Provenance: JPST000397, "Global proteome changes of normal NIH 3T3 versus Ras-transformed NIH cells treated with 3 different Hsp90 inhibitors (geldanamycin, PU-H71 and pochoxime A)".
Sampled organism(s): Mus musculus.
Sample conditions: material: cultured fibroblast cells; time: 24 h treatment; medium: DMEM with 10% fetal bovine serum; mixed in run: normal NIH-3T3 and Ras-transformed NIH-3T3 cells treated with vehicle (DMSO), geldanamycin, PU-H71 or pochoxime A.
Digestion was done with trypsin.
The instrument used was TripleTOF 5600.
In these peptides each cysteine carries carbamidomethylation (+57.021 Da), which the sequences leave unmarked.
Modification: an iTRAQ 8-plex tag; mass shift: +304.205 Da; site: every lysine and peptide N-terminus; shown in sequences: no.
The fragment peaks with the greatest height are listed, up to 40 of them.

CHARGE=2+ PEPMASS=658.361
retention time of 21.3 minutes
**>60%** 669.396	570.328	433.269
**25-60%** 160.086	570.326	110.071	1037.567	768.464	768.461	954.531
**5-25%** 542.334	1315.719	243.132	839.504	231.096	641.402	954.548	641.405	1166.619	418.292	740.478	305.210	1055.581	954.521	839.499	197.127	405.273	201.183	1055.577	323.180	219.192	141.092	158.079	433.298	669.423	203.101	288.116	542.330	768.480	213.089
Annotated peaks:
- 669.396: b3+
- 570.328: b2+
- 433.269: b1+
- 110.071: imm(H)
- 1037.567: b7-H2O+
- 768.464: b4+
- 954.531: b6+
- 542.334: a2+
- 1315.719: prec+
- 243.132: y2-H2O+
- 839.504: b5+
- 231.096: int(TE)
- 641.405: a3+
- 305.210: intact tag
- 405.273: a1+
- 1055.577: b7+
- 203.101: int(TE-CO)
- 288.116: int(ADT)
Candidates:
1. QHVVADTEL [high, 99%]
Elemental formula: C50[13C]7H94N15[15N]O19 | Share of listed intensity explained: 65% | Bond coverage: 7 of 8 | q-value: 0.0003 | Species: Mus musculus | Observed mass: 1314.707 Da